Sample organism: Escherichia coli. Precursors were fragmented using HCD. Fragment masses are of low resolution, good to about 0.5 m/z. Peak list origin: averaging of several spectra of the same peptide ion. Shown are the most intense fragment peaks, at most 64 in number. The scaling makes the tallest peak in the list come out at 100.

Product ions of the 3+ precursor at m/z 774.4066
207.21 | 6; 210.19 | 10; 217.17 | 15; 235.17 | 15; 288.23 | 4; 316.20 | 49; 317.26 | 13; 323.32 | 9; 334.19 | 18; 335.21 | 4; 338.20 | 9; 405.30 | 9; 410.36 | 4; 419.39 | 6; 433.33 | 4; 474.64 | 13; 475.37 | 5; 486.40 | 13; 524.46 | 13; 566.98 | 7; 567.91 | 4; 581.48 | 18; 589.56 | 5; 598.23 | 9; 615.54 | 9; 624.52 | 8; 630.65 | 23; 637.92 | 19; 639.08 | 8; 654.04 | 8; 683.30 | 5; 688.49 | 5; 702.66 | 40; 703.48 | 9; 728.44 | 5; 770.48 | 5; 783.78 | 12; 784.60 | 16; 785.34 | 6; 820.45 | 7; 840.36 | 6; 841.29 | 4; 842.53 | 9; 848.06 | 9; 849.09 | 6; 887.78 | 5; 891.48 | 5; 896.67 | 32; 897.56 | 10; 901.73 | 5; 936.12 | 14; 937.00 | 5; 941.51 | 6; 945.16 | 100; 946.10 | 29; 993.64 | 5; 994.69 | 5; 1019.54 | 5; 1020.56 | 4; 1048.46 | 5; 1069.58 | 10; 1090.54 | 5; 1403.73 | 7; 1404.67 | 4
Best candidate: FSVVPPGTGIC(cam)HQVNLEYL(+6)GK [99%]
Modifications: carbamidomethylation on C11 and a heavy SILAC label on L19 | Monoisotopic mass: 2320.1981 Da | Matched intensity: 49% | Bonds covered: 12 of 20 | Protein's organism: Escherichia coli
Fragment ions:
207.21	a2
217.17	b2-H2O
235.17	b2
316.20	b3-H2O
323.32	y3
334.19	b3
405.30	a4
433.33	b4
486.40	y4
615.54	y5
630.65	y17+++
728.44	y6
785.34	b8
842.53	y7 or b9
848.06	y15++
896.67	y16++
936.12	y17-H2O++
941.51	y8
945.16	y17++
1069.58	y9